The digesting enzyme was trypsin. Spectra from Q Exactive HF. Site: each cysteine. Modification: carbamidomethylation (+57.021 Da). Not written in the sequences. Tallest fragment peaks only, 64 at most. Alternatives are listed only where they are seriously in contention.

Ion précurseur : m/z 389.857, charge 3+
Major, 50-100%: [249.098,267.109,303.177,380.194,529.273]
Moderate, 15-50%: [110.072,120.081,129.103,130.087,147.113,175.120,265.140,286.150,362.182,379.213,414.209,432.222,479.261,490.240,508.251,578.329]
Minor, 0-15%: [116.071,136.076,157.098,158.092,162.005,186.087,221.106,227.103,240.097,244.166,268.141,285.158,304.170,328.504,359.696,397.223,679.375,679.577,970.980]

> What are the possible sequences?
1. EHLQMPEQR: 99%

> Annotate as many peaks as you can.
  110.072 immonium H
  158.092 y1-17
  175.120 y1
  227.103 int(PE)
  249.098 b2-18
  265.140 y4^2
  267.109 b2
  286.150 y2-17
  303.177 y2
  362.182 b3-18
  380.194 b3
  414.209 y3-18
  432.222 y3
  490.240 b4-18
  508.251 b4
  529.273 y4

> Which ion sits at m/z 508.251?
Peak at m/z 508.251, assigned b4: the first 4 residues (EHLQ), charge 1+.

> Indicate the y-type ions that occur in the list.
y1, y2, y3 and y4.

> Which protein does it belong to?
Succinate dehydrogenase iron-sulfur subunit (sdhB, P07014, Escherichia coli), residues 132 to 140.